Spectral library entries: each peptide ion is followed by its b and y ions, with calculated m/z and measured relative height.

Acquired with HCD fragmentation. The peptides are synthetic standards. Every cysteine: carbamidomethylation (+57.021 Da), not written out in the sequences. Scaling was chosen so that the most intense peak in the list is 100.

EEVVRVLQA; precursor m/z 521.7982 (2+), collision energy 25
[218.114, 72.0] "y2"
[259.092, 72.0] "b2"
[331.198, 20.0] "y3"
[358.161, 18.0] "b3"
[392.756, 12.0] "y7++"
[477.274, 32.0] "b8++"
[586.367, 58.0] "y5"
[685.436, 72.0] "y6"
[712.399, 20.0] "b6"
[784.504, 100.0] "y7"
[825.483, 72.0] "b7"

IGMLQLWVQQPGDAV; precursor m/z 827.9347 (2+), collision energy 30
[118.086, 5.0] "y1"
[189.123, 9.0] "y2"
[302.153, 10.0] "b3"
[415.237, 7.0] "b4"
[458.225, 100.0] "y5"
[543.296, 15.0] "b5"
[586.283, 6.0] "y6"
[656.380, 11.0] "b6"
[842.459, 13.0] "b7"
[941.528, 9.0] "b8"
[1069.586, 7.0] "b9"
[1197.645, 12.0] "b10"

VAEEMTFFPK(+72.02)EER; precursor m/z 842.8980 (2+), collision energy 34
[171.113, 32.1] "b2"
[175.119, 20.3] "y1"
[300.155, 16.3] "b3"
[304.162, 14.6] "y2"
[429.198, 10.2] "b4"
[433.204, 5.9] "y3"
[439.224, 2.6] "y6++"
[560.238, 2.0] "b5"
[633.320, 4.6] "y4"
[661.286, 1.3] "b6"
[730.373, 100.0] "y5"
[755.842, 1.4] "b12++"
[877.441, 74.2] "y6"
[1024.510, 59.9] "y7"
[1125.557, 79.4] "y8"
[1256.598, 37.9] "y9"
[1385.641, 21.4] "y10"
[1514.683, 9.5] "y11"
[1585.720, 2.2] "y12"

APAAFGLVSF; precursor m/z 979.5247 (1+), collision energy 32
[169.097, 37.0] "b2"
[240.134, 100.0] "b3"
[253.118, 9.0] "y2"
[311.171, 60.0] "b4"
[458.240, 35.0] "b5"
[515.261, 57.0] "b6"
[628.345, 97.0] "b7"
[727.414, 36.0] "b8"
[814.446, 8.0] "b9"

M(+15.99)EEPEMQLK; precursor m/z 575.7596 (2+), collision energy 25
[147.113, 19.0] "y1"
[260.197, 7.0] "y2"
[277.085, 49.0] "b2"
[373.199, 10.0] "y6++"
[388.255, 4.0] "y3"
[406.128, 48.0] "b3"
[519.296, 7.0] "y4"
[632.223, 2.0] "b5"
[648.339, 3.0] "y5"
[745.391, 100.0] "y6"
[763.264, 2.0] "b6"
[874.434, 26.0] "y7"
[891.322, 2.0] "b7"
[1003.477, 5.0] "y8"

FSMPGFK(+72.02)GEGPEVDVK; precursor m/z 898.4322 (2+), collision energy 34
[147.113, 51.2] "y1"
[235.108, 41.1] "b2"
[246.181, 67.3] "y2"
[361.208, 43.1] "y3"
[460.277, 19.8] "y4"
[686.372, 22.1] "y6"
[715.862, 98.8] "y13++"
[743.393, 57.9] "y7"
[781.382, 7.5] "y14++"
[872.436, 18.1] "y8"
[929.457, 100.0] "y9"
[1129.573, 39.5] "y10"
[1276.642, 13.5] "y11"
[1333.663, 24.7] "y12"
[1430.716, 60.8] "y13"

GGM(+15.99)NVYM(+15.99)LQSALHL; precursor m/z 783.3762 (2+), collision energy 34
[262.086, 56.0] "b3"
[269.161, 100.0] "y2"
[376.129, 31.0] "b4"
[382.245, 20.0] "y3"
[453.282, 15.0] "y4"
[475.197, 26.0] "b5"
[540.314, 35.0] "y5"
[546.281, 3.0] "y9++"
[638.260, 4.0] "b6"
[668.373, 15.0] "y6"
[781.457, 26.0] "y7"
[785.296, 1.0] "b7"
[928.492, 18.0] "y8"
[1091.555, 42.0] "y9"
[1190.624, 5.0] "y10"
[1304.667, 5.0] "y11"

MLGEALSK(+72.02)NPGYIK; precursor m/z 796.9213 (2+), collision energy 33
[147.113, 10.2] "y1"
[245.132, 33.0] "b2"
[260.197, 14.3] "y2"
[302.153, 22.2] "b3"
[423.260, 6.9] "y3"
[431.196, 10.7] "b4"
[480.282, 5.3] "y4"
[489.766, 2.0] "y8++"
[502.233, 6.8] "b5"
[546.308, 1.6] "y9++"
[577.334, 100.0] "y5"
[581.827, 1.2] "y10++"
[615.317, 3.0] "b6"
[691.377, 34.6] "y6"
[731.401, 1.4] "y13++"
[891.493, 24.9] "y7"
[902.465, 1.4] "b8"
[978.525, 80.2] "y8"
[1016.508, 2.1] "b9"
[1091.609, 45.1] "y9"
[1162.647, 32.3] "y10"
[1291.689, 5.1] "y11"
[1348.711, 43.7] "y12"
[1461.795, 3.1] "y13"

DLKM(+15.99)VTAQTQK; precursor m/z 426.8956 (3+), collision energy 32
[138.089, 2.1] "y2++"
[147.113, 39.6] "y1"
[229.118, 18.8] "b2"
[252.628, 8.3] "b4++"
[275.171, 16.7] "y2"
[288.161, 35.4] "y5++"
[302.162, 2.1] "b5++"
[338.685, 4.2] "y6++"
[352.686, 22.9] "b6++"
[357.213, 29.2] "b3"
[376.219, 60.4] "y3"
[525.784, 18.8] "y9++"
[575.315, 100.0] "y5"
[603.317, 22.9] "b5"
[676.362, 31.2] "y6"
[704.365, 6.2] "b6"
[775.431, 8.3] "y7"
[922.466, 4.2] "y8"

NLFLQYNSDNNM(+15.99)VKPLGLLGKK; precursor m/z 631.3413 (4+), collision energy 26
[147.113, 7.0] "y1"
[228.134, 45.0] "b2"
[332.229, 4.0] "y3"
[375.203, 54.0] "b3"
[413.281, 7.0] "y8++"
[445.313, 4.0] "y4"
[476.618, 4.0] "y13+++"
[477.329, 3.0] "y9++"
[488.287, 16.0] "b4"
[526.863, 4.0] "y10++"
[543.971, 8.0] "y15+++"
[581.986, 8.0] "y16+++"
[600.381, 4.0] "y11++"
[615.419, 3.0] "y6"
[616.345, 18.0] "b5"
[636.340, 21.0] "y17+++"
[657.402, 12.0] "y12++"
[679.026, 24.0] "y18+++"
[714.424, 27.0] "y13++"
[716.721, 26.0] "y19+++"
[765.744, 36.0] "y20+++"
[771.937, 36.0] "y14++"
[779.409, 11.0] "b6"
[803.438, 3.0] "y21+++"
[815.453, 100.0] "y15++"
[825.556, 15.0] "y8"
[872.475, 61.0] "y16++"
[893.452, 2.0] "b7"
[953.651, 2.0] "y9"
[954.006, 61.0] "y17++"
[1018.036, 22.0] "y18++"